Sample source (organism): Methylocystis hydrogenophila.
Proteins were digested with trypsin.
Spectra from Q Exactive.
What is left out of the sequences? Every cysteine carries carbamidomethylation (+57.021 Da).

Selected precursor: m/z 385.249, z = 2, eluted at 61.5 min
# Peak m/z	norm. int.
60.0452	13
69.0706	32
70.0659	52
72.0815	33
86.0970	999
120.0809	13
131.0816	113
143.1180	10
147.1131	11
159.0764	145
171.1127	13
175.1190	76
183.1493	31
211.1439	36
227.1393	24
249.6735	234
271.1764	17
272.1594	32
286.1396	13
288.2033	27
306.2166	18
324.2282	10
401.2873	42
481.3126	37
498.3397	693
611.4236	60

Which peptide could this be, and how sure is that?
- SAIPLLR | 99%

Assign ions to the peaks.
a1 at 60.0452; imm P at 70.0659; imm L/I at 86.0970; a2 at 131.0816; b2 at 159.0764; y1 at 175.1190; int IP-CO at 183.1493; int IP at 211.1439; y4²⁺ at 249.6735; y2-NH3 at 271.1764; b3 at 272.1594; y2 at 288.2033; y5²⁺ at 306.2166; int IPL at 324.2282; y3 at 401.2873; y4-NH3 at 481.3126; y4 at 498.3397; y5 at 611.4236